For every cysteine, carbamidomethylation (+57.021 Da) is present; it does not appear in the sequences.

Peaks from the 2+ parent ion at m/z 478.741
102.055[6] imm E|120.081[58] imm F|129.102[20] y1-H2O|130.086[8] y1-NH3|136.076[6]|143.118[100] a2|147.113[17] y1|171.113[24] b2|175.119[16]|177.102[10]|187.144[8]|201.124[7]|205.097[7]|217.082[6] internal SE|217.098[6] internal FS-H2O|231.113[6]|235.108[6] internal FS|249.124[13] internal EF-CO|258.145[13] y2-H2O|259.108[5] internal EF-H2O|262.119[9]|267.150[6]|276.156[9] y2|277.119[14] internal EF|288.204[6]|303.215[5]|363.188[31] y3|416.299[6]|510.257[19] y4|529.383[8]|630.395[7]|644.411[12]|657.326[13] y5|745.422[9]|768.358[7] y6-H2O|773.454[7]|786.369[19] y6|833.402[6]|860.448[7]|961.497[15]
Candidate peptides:
1) AVEFFSEK, very high, 99%
Chemical formula: C45H65N9O14; Monoisotopic mass: 955.4651 Da; Explained intensity: 71%; From protein: MORN repeat protein (HMPREF0397_2086, D5RFV1); Location: 72-79; Taxon: Fusobacterium nucleatum; Residues the ladder does not order: A1-V2
Probably mixed in: VGFGITDDEVVRK [z=3] - y2 303.215, y5 630.395, y6 745.422, y7 860.448, y8 961.497

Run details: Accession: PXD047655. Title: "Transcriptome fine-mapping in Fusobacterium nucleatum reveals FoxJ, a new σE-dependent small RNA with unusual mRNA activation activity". Sample from Fusobacterium nucleatum subsp. nucleatum ATCC 23726. Gel band excision with in-gel trypsin digestion, or reduction/alkylation, acetone precipitation, Lys-C/trypsin digestion of total protein; nanoLC-MS/MS on Orbitrap Fusion ETD with EASY-nLC 1000; MaxQuant label-free quantification. The sample: strain: ATCC 23726; material: cells; genome: NZ_CP028109.1. Digestion enzyme: trypsin. The instrument was Orbitrap Fusion, and the fragmentation method was HCD.